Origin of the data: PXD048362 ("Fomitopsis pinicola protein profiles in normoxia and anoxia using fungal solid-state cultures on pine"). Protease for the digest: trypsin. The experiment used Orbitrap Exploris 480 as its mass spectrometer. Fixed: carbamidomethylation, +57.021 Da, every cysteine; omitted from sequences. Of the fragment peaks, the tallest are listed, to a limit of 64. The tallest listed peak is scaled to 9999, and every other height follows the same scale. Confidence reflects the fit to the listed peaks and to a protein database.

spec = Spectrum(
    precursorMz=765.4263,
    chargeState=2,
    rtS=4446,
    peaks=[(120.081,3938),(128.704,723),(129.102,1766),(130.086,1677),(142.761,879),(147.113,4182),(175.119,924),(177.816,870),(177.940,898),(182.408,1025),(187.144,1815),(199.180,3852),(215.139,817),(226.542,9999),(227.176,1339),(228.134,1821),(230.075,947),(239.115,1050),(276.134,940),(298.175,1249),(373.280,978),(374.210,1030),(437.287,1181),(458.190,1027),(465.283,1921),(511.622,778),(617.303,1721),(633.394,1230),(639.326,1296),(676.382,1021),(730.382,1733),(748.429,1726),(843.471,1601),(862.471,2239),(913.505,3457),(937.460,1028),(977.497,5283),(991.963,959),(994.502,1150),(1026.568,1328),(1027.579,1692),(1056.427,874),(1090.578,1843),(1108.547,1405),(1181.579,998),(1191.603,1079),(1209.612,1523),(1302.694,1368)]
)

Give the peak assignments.
- y1 +R, 175.119
- y5, 617.303
- y6 +L, 730.382
- y7 +L, 843.471
- y9 +AL, 1027.579
- y11 +FQ, 1302.694
- b2 +VQ, 228.134
- imm. F, 120.081

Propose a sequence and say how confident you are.
#1 VQFQALLLANEQR: 99%

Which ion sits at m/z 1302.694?
The m/z 1302.694 peak is y11, meaning the last 11 residues (FQALLLANEQR), charge 1+.

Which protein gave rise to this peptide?
Signal recognition particle subunit SRP68 (FOMPIDRAFT_1051844, S8FI71, Fomitopsis schrenkii), residues 10 to 22.

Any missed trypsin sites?
No, none.

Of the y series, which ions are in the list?
y1, y5, y6, y7, y9 and y11.